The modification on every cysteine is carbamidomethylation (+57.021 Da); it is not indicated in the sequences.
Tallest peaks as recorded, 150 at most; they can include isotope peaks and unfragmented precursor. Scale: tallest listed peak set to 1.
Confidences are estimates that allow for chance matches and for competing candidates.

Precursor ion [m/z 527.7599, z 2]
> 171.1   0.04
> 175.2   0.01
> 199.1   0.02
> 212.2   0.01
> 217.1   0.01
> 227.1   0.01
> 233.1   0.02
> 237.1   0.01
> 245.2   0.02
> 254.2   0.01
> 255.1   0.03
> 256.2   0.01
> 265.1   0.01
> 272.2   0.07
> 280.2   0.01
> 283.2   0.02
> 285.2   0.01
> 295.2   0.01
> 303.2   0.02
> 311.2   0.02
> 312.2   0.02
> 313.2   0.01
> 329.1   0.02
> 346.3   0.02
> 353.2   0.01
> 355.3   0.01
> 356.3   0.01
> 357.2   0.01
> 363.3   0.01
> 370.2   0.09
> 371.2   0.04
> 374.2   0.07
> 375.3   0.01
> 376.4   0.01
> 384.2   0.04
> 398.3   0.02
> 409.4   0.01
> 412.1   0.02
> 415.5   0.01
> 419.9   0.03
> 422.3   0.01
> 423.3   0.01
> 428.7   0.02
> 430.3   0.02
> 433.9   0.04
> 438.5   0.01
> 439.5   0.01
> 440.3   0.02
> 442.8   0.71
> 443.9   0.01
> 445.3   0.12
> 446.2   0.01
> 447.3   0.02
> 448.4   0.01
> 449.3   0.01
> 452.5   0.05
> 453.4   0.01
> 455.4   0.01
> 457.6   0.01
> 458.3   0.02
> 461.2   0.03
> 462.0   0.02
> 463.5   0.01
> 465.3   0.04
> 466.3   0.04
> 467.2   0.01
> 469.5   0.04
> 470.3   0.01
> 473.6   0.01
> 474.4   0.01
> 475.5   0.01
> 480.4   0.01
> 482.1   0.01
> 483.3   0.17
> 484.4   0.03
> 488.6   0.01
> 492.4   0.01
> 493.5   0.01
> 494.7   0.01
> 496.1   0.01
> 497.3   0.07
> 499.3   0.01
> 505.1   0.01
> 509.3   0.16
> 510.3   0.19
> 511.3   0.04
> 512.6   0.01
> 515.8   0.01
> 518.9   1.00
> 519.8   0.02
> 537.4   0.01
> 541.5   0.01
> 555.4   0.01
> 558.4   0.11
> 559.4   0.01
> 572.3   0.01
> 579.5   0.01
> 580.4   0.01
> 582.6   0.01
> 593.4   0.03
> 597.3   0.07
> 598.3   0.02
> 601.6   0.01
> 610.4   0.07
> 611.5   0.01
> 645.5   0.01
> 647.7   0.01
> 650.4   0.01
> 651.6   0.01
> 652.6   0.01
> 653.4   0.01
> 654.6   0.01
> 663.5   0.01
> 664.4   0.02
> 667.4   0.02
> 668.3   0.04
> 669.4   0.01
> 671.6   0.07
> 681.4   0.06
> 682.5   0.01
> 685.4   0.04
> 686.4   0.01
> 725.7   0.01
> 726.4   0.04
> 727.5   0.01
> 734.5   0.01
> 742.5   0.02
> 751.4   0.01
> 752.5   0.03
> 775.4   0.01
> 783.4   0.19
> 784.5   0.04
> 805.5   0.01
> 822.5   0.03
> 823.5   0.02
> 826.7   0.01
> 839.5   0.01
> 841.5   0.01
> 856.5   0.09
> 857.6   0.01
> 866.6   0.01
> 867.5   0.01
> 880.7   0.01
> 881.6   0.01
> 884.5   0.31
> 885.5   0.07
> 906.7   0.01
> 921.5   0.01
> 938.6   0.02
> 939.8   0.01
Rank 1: GITGENLHVD
Confidence: 0.99
Theoretical neutral mass: 1053.5091 Da
Mass error: -3.6 ppm
Bonds covered: 7 of 9
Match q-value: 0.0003
Observed mass: 1053.505 Da
Peptide ends: one end was not made by the enzyme
Stretches of unproven order: G1-I2, V9-D10
Annotation: b_2 (171.1); b_3 (272.2); y_3 (370.2); y_8^2 (442.8); b_5 (458.3); y_4-H2O (465.3); y_4-NH3 (466.3); y_4-NH3 13C (467.2); y_4 (483.3); y_4 13C (484.4); prec-H2O^2 (518.9); y_5 (597.3); y_5 13C (598.3); b_7-H2O (667.4); b_7-NH3 (668.3); b_7-NH3 13C (669.4); b_7 (685.4); b_7 13C (686.4); y_6 (726.4); y_6 13C (727.5); y_7 (783.4); y_7 13C (784.5); b_8 (822.5); b_8 13C (823.5); y_8 (884.5); y_8 13C (885.5)

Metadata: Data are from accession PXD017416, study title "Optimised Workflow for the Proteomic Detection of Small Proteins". The analysed material came from Bacillus subtilis subsp. subtilis str. 168. Experimental condition: strain: 168 trp+; material: cells (intracellular proteins); extract: Arg-C digest; method: LTQ Orbitrap Elite, CID. Fragmentation = CID. Low-resolution MS/MS; allow 0.5 m/z on fragment masses.